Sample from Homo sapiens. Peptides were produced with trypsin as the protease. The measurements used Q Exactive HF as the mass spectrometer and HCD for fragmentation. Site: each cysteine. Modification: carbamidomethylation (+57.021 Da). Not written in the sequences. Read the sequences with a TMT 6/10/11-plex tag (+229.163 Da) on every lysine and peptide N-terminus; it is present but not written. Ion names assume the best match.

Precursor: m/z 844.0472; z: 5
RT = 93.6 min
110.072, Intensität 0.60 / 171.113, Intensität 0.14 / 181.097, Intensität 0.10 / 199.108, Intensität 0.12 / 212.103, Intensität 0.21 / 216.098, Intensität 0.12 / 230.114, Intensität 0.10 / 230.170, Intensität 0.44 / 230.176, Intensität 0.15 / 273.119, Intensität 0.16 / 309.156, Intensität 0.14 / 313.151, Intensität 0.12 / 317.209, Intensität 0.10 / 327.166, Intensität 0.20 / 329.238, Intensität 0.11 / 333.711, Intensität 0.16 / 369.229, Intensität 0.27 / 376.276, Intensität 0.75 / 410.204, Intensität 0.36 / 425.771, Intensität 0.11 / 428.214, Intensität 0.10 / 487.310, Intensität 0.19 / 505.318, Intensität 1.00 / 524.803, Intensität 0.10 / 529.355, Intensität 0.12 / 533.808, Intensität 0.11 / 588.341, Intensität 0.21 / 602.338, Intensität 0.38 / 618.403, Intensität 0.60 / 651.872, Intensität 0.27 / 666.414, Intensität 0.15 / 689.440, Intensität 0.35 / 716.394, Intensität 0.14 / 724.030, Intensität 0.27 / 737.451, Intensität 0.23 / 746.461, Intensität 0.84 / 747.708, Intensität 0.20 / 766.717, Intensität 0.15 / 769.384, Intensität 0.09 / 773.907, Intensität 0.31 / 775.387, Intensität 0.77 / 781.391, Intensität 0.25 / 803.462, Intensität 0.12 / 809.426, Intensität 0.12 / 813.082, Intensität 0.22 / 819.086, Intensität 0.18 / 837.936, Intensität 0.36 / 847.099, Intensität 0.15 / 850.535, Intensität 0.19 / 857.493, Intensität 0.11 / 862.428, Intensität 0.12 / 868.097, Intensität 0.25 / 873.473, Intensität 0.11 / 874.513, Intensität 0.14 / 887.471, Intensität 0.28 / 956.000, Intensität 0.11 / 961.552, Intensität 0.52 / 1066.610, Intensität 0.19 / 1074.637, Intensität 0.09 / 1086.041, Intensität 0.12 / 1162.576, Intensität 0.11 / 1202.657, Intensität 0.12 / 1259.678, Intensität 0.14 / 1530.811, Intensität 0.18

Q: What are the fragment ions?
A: 110.072 imm H, 171.113 internal-PT-28, 181.097 internal-PT-18, 199.108 internal-PT, 212.103 internal-TQ-18, 216.098 internal-SQ, 230.114 internal-TQ, 230.170 intact tag, 273.119 internal-SQG, 309.156 internal-PTQ-18, 327.166 internal-PTQ, 329.238 b1, 333.711 b4^2, 369.229 b5^2, 376.276 y1, 425.771 b6^2, 428.214 internal-PTQT, 487.310 y2-18, 505.318 y2, 524.803 b8-18^2, 529.355 b3, 533.808 b8^2, 588.341 y9^2, 602.338 b9^2, 618.403 y3, 651.872 b10^2, 666.414 b4, 689.440 y4, 716.394 b11^2, 724.030 b19^3, 737.451 b5, 746.461 y5, 747.708 b20^3, 773.907 b12^2, 781.391 b21^3, 809.426 b13^2, 819.086 b22^3, 837.936 b14^2, 850.535 b6, 857.493 y6-17, 868.097 b23^3, 874.513 y6, 887.471 b15^2, 956.000 b16^2, 961.552 y7, 1066.610 b8, 1074.637 y8, 1162.576 b21-18^2

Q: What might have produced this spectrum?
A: VISHAISEHVEDAGVHSGDATLM(ox)LPTQTISQGAIEK
Assignment confidence: almost certain, 99%

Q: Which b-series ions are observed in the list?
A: b1, b3, b4, b5, b6, b8, b9, b10, b11, b12, b13, b14, b15, b16, b19, b20, b21, b22 and b23.